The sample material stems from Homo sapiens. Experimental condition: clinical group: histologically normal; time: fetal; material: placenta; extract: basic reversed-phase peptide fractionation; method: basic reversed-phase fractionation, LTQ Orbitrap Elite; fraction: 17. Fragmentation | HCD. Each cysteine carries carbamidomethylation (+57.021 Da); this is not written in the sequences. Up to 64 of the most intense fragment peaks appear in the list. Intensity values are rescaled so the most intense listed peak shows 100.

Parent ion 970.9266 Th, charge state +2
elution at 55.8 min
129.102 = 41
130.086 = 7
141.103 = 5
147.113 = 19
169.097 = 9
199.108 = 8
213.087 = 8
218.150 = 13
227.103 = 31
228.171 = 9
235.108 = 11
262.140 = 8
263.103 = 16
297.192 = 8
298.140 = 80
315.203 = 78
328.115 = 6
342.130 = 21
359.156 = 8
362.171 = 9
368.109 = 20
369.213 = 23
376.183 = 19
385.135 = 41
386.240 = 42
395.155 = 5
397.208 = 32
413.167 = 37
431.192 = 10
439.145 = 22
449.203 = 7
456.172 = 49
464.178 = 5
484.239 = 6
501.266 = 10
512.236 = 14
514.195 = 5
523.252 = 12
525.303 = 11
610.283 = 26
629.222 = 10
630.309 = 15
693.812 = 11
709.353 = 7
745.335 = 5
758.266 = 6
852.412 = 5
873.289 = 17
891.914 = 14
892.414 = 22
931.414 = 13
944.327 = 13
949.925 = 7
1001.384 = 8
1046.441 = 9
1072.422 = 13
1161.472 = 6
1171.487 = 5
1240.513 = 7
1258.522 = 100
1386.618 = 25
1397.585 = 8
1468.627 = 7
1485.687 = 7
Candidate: [+43.0058]-DPEAVKPDDWDEDAPAK, 0.99
Modifications: carbamylation on the N-terminus
Mass error: -2.5 ppm
Protein's organism: Homo sapiens
Observed mass: 1939.839 Da
Interpreted peaks: 129.102 (y1-H2O) | 130.086 (y1-NH3) | 141.103 (internal AP-CO) | 147.113 (y1) | 169.097 (internal AP) | 199.108 (internal PE-CO) | 213.087 (internal PD) | 218.150 (y2) | 227.103 (internal PE) | 228.171 (internal VK) | 297.192 (y3-H2O) | 298.140 (internal PEA) | 315.203 (y3) | 328.115 (internal PDD) | 369.213 (y4-NH3) | 385.135 (b3) | 386.240 (y4) | 397.208 (internal PEAV) | 413.167 (internal EDAP) | 456.172 (b4) | 484.239 (y5-NH3) | 501.266 (y5) | 514.195 (internal PDDW) | 525.303 (internal PEAVK) | 629.222 (internal PDDWD) | 630.309 (y6) | 693.812 (y12²⁺) | 745.335 (y7) | 758.266 (internal PDDWDE) | 891.914 (y16²⁺) | 892.414 (y16²⁺+i) | 931.414 (y8) | 1046.441 (y9) | 1161.472 (y10) | 1240.513 (y11-H2O) | 1258.522 (y11) | 1386.618 (y12) | 1485.687 (y13)